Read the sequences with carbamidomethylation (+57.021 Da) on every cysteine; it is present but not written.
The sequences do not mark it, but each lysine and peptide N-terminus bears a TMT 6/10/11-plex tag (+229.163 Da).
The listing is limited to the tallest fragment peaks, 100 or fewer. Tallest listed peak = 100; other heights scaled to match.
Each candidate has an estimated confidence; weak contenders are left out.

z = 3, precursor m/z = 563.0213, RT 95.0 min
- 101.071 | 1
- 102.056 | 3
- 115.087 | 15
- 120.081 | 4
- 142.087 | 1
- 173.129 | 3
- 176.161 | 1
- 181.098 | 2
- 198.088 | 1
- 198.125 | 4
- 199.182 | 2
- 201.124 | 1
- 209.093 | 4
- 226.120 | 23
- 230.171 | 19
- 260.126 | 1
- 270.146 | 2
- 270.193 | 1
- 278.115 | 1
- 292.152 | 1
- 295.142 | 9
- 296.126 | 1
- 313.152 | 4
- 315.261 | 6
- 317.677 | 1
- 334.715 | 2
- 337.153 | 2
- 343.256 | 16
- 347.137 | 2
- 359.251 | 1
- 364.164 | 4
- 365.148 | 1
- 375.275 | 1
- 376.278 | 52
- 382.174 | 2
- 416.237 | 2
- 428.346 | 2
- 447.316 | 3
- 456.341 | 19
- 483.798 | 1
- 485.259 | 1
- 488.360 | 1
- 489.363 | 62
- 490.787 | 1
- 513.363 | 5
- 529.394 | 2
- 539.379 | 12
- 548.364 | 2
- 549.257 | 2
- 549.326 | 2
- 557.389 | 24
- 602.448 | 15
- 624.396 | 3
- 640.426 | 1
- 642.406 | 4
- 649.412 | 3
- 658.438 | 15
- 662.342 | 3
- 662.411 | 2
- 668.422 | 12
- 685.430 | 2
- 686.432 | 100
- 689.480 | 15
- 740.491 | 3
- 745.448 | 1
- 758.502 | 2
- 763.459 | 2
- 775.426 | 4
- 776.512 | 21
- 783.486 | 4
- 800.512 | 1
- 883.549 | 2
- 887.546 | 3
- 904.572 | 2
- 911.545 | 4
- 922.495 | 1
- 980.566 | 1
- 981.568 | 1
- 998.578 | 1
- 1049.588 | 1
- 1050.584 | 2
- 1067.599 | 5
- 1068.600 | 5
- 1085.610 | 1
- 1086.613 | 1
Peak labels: 376.28 is y1 +K | 489.36 is y2 +I | 602.45 is y3 +L | 689.48 is y4 +S | 776.51 is y5 +S | 904.57 is y6 +Q | 343.26 is b1 +I | 456.34 is b2 +L | 557.39 is b3 +T | 686.43 is b4 +E | 783.49 is b5 +P | 911.55 is b6 +Q | 998.58 is b7 +S | 1085.61 is b8 +S | 359.25 is y1-NH3 | 758.50 is y5-H2O | 887.55 is y6-NH3 | 539.38 is b3-H2O | 668.42 is b4-H2O | 980.57 is b7-H2O | 1067.60 is b8-H2O | 315.26 is a1 | 428.35 is a2 | 529.39 is a3 | 658.44 is a4 | 883.55 is a6 | 173.13 is internal-SL-CO | 198.13 is internal-PQ-CO | 201.12 is internal-SL | 226.12 is internal-PQ | 295.14 is internal-PQS-H2O | 313.15 is internal-PQS | 101.07 is Q immonium | 102.06 is E immonium | 230.17 is whole tag | 981.57 is b7-H2O iso1 | 1068.60 is b8-H2O iso1 | 1086.61 is b8 iso1
Peptide: ILTEPQSSLIK
Confidence: almost certain, 99%
Matched intensity: 81%
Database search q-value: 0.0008
Protein: ATP-dependent protease ATPase subunit HslU (hslU, B8FRG8)
Species: Desulfitobacterium hafniense

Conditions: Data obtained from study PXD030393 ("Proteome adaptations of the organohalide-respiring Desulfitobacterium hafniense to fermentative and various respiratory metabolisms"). In terms of species, the sample is from Desulfitobacterium hafniense DCB-2. Conditions of this sample: strain: DCB-2; material: cells; extract: OFF-Gel peptide fraction; fraction: 06. The proteins underwent trypsin digestion. Fragmentation: HCD; instrument: Orbitrap Fusion Lumos.